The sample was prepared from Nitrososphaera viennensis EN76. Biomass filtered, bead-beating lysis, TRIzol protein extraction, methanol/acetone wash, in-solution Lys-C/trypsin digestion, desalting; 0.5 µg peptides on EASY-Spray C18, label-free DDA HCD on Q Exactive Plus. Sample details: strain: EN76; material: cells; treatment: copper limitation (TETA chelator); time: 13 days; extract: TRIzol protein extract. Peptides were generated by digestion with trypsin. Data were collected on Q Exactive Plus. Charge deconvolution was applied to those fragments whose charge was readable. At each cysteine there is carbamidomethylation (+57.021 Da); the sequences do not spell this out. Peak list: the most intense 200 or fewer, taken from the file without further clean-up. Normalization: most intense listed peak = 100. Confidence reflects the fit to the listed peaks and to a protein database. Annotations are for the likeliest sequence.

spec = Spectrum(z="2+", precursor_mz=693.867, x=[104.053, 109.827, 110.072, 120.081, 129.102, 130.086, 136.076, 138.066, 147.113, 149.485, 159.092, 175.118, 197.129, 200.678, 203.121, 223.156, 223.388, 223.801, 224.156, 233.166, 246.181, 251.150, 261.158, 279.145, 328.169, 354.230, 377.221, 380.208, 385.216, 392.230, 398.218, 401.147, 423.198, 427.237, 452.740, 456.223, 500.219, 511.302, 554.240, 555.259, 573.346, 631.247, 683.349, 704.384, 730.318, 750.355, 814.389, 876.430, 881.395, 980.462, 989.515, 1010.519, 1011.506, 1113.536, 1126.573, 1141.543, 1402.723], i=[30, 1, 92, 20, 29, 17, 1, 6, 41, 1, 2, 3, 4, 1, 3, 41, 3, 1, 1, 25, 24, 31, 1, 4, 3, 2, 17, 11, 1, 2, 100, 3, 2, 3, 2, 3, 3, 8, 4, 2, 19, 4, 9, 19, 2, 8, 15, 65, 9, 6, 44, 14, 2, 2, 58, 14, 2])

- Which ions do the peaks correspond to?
  y1: 147.113
y2: 246.181
y3: 377.221
y5: 573.346
y6: 704.384
y8: 876.430
y9: 989.515
y10: 1126.573
b2: 261.158
b3: 398.218
b4: 511.302
b6: 683.349
b7: 814.389
b8^2: 456.223
b9: 1010.519
b10: 1141.543
y1-18: 129.102
y1-17: 130.086
b3-18: 380.208
a2: 233.166
int. PV: 197.129
int. IH-28: 223.156
int. IH: 251.150
int. MPV: 328.169
int. GDMP: 401.147
int. HIGD: 423.198
int. PVMV: 427.237
immonium M: 104.053
immonium H: 110.072
immonium F: 120.081
int. IH-28+i: 224.156

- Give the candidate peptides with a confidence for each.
  FIHIGDMPVMVK
Probability: 99%